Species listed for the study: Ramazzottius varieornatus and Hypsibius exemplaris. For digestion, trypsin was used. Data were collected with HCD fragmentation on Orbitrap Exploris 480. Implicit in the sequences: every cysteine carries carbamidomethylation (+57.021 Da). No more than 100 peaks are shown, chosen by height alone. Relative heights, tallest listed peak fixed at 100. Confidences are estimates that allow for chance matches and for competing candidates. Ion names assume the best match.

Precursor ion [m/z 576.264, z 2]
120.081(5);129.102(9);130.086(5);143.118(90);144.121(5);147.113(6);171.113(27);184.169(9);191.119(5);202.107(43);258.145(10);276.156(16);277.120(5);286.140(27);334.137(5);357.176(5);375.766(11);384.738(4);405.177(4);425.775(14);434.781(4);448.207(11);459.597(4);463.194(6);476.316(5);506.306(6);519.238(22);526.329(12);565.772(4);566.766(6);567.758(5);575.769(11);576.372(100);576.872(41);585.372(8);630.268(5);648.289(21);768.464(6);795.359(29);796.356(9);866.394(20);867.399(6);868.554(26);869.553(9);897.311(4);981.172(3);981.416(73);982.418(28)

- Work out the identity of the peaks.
  120.081 immonium F
129.102 y(1)-H2O+
130.086 y(1)-NH3+
143.118 a(2)+
144.121 a(2)+ M+1
147.113 y(1)+
171.113 b(2)+
258.145 a(3)+
276.156 y(2)+
277.120 int. FE
286.140 b(3)+
357.176 b(4)+
405.177 int. FEAG
448.207 y(4)+
519.238 y(5)+
567.758 prec-NH3++
630.268 y(6)-H2O+
648.289 y(6)+
795.359 y(7)+
796.356 y(7)+ M+1
866.394 y(8)+
867.399 y(8)+ M+1
981.416 y(9)+
982.418 y(9)+ M+1

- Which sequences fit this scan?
  AVDAFEAGDEK [0.99]

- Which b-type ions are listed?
  b2, b3 and b4.

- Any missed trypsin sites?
  No missed sites.

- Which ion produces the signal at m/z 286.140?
  At m/z 286.140: b(3)+, corresponding to the first 3 residues (AVD), charge 1+.

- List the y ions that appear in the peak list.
  y1, y2, y4, y5, y6, y7, y8 and y9.